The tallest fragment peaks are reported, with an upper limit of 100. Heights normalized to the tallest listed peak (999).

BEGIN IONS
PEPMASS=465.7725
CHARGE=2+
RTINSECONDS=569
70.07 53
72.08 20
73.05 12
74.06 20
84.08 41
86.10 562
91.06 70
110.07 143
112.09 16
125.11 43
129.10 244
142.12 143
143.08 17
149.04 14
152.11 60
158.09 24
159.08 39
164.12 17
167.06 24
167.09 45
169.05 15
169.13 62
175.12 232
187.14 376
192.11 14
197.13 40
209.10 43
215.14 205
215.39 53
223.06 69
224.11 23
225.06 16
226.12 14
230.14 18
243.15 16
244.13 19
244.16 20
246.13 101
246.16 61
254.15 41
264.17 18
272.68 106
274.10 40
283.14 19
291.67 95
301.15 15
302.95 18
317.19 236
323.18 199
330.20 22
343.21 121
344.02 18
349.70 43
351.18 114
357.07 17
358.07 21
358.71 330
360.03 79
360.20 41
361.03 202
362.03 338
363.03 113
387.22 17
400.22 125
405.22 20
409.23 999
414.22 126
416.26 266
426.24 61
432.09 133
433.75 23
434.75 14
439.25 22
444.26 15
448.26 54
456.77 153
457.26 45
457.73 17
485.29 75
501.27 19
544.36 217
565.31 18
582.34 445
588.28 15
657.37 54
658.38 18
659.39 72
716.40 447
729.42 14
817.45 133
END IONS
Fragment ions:
y1 +R	175.12
y2 +A	246.16
y3 +A	317.19
y4 +V	416.26
y5 +K	544.36
y5++	272.68
y6 +D	659.39
y6++	330.20
y7 +G	716.40
y7++	358.71
y8 +T	817.45
y8++	409.23
b2 +LT	215.14
y1-NH3	158.09
y5-NH3++	264.17
y7-H2O++	349.70
y8-H2O++	400.22
b2-H2O	197.13
b3-H2O	254.15
a2	187.14
p-H2O++	456.77
p-NH3++	457.26
int(AA)	143.08
int(TG)	159.08
int(DK)	244.13
int(TGD)	274.10
int(GDK)	301.15
imm. V	72.08
imm. T	74.06
imm. K-NH3	84.08
imm. L/I	86.10
imm. R-NH3	112.09
Proposed peptide: LTGDKVAAR (high)
Modifications: none | Monoisotopic mass: 929.5294 Da | Precursor mass error: +1.1 ppm | Share of listed intensity explained: 56% | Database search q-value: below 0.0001 | Source protein: Pyruvate carboxylase (FRAAL0680, Q0RSV0) | Protein positions: 122-130 | Order not fixed by the main ion series: none

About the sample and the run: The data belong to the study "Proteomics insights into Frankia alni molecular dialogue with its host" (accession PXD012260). Sample source (organism): Frankia alni ACN14a. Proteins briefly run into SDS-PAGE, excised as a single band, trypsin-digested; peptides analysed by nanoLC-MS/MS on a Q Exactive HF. The peptides come from proteins digested with trypsin.